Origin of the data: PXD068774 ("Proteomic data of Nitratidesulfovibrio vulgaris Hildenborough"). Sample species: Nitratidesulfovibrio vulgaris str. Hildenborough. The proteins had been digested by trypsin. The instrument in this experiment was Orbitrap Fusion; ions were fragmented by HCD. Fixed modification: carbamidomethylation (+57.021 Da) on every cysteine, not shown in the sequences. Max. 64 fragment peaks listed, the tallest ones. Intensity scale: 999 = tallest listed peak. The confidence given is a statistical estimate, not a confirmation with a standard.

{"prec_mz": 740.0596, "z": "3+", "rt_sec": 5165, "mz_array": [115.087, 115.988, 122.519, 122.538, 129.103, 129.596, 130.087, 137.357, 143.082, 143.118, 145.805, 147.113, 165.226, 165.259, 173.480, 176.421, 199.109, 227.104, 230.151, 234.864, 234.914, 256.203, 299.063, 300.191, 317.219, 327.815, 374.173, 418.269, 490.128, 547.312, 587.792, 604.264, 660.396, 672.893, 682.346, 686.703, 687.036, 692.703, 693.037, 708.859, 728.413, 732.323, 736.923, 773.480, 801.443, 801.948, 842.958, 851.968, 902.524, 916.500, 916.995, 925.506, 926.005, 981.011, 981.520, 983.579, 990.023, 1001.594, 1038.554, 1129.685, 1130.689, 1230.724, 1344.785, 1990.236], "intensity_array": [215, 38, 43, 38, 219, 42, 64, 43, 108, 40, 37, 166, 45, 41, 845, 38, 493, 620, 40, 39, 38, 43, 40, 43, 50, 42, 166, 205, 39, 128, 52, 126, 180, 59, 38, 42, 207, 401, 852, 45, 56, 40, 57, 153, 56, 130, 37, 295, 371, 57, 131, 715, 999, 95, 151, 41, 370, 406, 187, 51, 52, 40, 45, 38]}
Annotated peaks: y1 +K at 147.113, y3 +GI at 317.219, y4 +T at 418.269, y5 +E at 547.312, y6 +L at 660.396, y7 +L at 773.480, y8 +E at 902.524, y9 +V at 1001.594, y10 +K at 1129.685, y11 +T at 1230.724, y12 +N at 1344.785, y12^2 at 672.893, y13^2 +Q at 736.923, y14^2 +E at 801.443, y15^2 +T at 851.968, y16^2 +F at 925.506, y17^2 +E at 990.023, y18^2 +P at 1038.554, y18^3 at 692.703, b2 +AA at 143.082, y1-H2O at 129.103, y1-NH3 at 130.087, y3-NH3 at 300.191, y9-H2O at 983.579, y13-NH3^2 at 728.413, y15-H2O^2 at 842.958, y16-H2O^2 at 916.500, y16-NH3^2 at 916.995, y17-H2O^2 at 981.011, y17-NH3^2 at 981.520, a2 at 115.087, internal PE-CO at 199.109, internal PE at 227.104, internal TK at 230.151, internal PEF at 374.173, internal PEFTE at 604.264, internal PEFTEQ at 732.323, y18^3 13C at 693.037, y16^2 13C at 926.005, y10 13C at 1130.689
Candidate: AAPEFTEQNTKVELLETGIK - 0.99
Modifications: none; Precursor error: +1.8 ppm; Intensity explained: 81%; Bonds covered: 17 of 19; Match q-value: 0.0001; Protein: ATP synthase subunit beta (atpD, Q72E04); Precursor neutral mass: 2217.157 Da